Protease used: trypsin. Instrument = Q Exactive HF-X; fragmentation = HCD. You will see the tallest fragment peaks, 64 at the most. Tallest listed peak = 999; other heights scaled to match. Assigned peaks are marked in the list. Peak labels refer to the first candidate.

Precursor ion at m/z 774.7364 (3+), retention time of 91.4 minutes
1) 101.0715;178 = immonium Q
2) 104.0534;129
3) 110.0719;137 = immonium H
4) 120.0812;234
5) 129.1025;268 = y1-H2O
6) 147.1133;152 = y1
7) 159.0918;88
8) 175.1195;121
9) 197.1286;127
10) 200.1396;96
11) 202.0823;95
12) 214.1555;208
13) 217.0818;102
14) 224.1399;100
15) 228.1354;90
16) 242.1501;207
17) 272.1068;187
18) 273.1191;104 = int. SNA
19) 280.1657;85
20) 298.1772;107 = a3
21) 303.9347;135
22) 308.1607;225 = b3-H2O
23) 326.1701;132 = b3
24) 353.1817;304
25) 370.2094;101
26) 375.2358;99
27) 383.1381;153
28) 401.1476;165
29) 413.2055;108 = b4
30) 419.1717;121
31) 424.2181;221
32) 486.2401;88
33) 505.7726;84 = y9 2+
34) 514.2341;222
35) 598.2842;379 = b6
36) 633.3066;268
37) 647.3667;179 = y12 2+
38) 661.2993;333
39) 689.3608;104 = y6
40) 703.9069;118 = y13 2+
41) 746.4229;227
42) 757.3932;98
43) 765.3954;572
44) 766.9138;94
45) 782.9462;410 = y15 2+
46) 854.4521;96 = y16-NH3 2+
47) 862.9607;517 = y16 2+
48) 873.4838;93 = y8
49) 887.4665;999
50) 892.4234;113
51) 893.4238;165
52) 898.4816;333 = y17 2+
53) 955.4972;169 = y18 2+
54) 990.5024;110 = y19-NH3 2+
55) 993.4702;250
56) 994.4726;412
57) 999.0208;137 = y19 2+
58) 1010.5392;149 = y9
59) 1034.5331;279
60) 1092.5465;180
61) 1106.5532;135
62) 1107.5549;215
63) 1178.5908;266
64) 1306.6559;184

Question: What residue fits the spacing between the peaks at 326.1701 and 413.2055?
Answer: The two peaks differ by 87.0354; this matches serine (S), residue mass 87.0320.

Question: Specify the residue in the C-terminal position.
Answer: Lysine, K.

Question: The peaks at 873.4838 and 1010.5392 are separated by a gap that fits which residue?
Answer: With a residue mass of 137.0589, histidine (H) matches the gap of 137.0554.

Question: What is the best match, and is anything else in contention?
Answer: [Gln->pyro-Glu]-QTISNAC[Carbamidomethyl]GTIGLIHAIANNKDK
Match probability: 99%
Likely co-fragmented peptide: QLQALTC[Carbamidomethyl]DLESLR [z=2] - y1 175.1195, b2 242.1501, b3 370.2094, y3 375.2358, y7 892.4234, y8 993.4702, y9 1106.5532